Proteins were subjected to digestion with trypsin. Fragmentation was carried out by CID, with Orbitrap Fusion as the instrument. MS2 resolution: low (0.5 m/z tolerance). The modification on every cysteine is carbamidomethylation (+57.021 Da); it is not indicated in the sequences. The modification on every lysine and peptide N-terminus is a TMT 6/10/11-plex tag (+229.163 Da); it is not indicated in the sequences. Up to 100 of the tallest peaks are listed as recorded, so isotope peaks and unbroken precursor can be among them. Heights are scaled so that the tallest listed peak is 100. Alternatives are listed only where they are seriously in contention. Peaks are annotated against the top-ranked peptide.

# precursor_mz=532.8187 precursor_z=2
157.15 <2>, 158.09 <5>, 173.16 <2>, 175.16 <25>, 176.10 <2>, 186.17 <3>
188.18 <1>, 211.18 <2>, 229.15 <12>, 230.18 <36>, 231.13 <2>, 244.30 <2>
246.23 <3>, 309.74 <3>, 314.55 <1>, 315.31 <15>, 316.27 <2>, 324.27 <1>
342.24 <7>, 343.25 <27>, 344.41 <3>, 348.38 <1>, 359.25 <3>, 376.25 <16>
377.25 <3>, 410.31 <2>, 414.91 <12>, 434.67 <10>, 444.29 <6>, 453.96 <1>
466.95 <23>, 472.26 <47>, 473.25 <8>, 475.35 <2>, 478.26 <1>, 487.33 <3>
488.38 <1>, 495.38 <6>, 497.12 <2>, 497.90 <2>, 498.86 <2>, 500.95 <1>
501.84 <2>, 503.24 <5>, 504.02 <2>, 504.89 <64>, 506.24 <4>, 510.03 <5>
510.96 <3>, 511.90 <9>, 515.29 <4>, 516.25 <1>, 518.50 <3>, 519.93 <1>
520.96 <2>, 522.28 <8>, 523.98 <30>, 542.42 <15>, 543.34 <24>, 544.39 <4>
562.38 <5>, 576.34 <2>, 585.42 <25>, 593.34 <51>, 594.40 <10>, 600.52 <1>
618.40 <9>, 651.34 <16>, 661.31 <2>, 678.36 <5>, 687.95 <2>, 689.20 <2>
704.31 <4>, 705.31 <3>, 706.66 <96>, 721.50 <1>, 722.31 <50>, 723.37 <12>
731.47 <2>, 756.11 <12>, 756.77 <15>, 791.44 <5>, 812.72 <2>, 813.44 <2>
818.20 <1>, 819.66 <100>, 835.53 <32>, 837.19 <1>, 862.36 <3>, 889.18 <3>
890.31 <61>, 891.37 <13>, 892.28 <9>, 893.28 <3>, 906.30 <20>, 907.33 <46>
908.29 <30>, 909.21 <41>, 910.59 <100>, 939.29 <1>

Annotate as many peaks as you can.
  593.34 y5
  722.31 y6
  472.26 b2
  523.98 p-H2O++
  343.25 b1
  175.16 y1
  543.34 b3
  315.31 a1
  723.37 y6 isotope
  229.15 y2-NH3
  594.40 y5 isotope
  522.28 y4
  473.25 b2 isotope
  342.24 y3-NH3
  444.29 a2
  158.09 y1-NH3
  791.44 a5
  678.36 a4
  515.29 a3
  704.31 y6-H2O
  544.39 b3 isotope
  246.23 y2
  359.25 y3

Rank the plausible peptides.
LEAYLAR [99%]